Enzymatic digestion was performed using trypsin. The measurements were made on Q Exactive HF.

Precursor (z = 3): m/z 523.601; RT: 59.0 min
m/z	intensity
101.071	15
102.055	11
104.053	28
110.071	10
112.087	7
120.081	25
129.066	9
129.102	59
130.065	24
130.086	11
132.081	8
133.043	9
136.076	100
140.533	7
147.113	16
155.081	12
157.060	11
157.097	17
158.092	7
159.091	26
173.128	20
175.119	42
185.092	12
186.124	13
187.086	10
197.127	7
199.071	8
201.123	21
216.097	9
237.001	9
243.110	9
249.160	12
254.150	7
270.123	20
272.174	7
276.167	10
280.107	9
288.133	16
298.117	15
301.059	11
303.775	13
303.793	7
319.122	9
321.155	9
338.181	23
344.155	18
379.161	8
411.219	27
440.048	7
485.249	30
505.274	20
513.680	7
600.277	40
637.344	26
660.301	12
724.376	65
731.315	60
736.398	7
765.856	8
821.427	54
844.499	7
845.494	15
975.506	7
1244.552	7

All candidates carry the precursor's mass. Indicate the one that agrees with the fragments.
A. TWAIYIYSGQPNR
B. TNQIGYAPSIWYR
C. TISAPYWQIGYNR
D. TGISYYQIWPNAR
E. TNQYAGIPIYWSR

Option B. Compare the matched b and y ions: 2 for A, 8 for B, 1 for C, 1 for D and 6 for E.

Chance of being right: 99%
Annotated peaks: {"101.071": "immonium Q", "112.087": "immonium R-NH3", "136.076": "immonium Y", "158.092": "y1-NH3", "159.091": "immonium W", "175.119": "y1", "199.071": "b2-NH3", "216.097": "b2", "321.155": "y2-NH3", "338.181": "y2", "344.155": "b3", "411.219": "y6²⁺", "637.344": "y4", "660.301": "b6-NH3", "724.376": "y5", "821.427": "y6"}